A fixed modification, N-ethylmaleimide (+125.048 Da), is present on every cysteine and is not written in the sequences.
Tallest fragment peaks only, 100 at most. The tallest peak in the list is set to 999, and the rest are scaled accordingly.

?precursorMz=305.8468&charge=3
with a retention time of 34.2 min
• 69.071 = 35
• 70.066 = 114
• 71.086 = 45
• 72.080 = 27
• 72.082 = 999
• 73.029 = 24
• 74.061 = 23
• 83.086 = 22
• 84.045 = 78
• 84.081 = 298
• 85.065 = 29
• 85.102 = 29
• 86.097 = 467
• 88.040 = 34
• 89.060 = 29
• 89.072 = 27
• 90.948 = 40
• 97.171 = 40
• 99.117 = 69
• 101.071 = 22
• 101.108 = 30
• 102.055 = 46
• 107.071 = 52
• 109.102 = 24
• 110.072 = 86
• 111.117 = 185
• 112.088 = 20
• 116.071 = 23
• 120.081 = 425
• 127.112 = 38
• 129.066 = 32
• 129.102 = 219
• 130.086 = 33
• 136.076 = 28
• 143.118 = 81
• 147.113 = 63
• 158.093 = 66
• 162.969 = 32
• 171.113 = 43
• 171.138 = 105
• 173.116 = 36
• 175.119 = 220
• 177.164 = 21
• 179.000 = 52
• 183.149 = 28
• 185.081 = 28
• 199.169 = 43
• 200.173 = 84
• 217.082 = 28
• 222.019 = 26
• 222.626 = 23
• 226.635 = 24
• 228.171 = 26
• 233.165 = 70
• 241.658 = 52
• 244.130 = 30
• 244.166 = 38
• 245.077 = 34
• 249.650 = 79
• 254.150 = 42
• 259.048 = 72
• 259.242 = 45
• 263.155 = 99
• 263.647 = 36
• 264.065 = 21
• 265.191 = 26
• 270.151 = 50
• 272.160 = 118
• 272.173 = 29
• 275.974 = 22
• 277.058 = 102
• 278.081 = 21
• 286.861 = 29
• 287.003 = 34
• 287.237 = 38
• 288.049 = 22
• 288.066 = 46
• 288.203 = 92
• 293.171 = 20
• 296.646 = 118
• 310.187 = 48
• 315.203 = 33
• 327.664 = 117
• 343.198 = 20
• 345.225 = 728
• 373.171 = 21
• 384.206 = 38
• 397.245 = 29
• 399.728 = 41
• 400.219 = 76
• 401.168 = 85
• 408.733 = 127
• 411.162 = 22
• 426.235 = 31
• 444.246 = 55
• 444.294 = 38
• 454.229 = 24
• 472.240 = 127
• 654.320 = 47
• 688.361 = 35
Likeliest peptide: VKDEVGIR
Match probability: 0.99
Precursor error: +0.0 ppm
Share of listed intensity explained: 51%
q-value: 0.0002
Protein: DNA replication licensing factor Mcm6 (Mcm6, Q9V461)
Observed mass: 914.519 Da
Annotated peaks: 72.082 [V immonium], 84.045 [E-H2O immonium], 84.081 [K-NH3 immonium], 86.097 [L/I immonium], 88.040 [D immonium], 101.108 [K immonium], 102.055 [E immonium], 112.088 [R-NH3 immonium], 143.118 [internal-GI-CO], 158.093 [y1-NH3], 171.113 [internal-GI], 173.116 [y3++], 175.119 [y1], 217.082 [internal-DE-CO], 228.171 [b2], 244.130 [internal-KD], 245.077 [internal-DE], 288.203 [y2], 315.203 [a3], 343.198 [b3], 345.225 [y3], 373.171 [internal-KDE], 399.728 [y7-H2O++], 400.219 [y7-NH3++], 401.168 [internal-DEVG], 408.733 [y7++], 444.246 [a4], 444.294 [y4], 454.229 [b4-H2O], 472.240 [b4], 688.361 [y6]

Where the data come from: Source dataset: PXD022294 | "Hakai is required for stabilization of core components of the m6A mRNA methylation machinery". Sample origin: Drosophila melanogaster. Sample conditions: strain: S2R+; material: cells; genotype: control knockdown (lacZ dsRNA). The digest was prepared with trypsin. Mass spectrometer Q Exactive Plus, fragmentation HCD.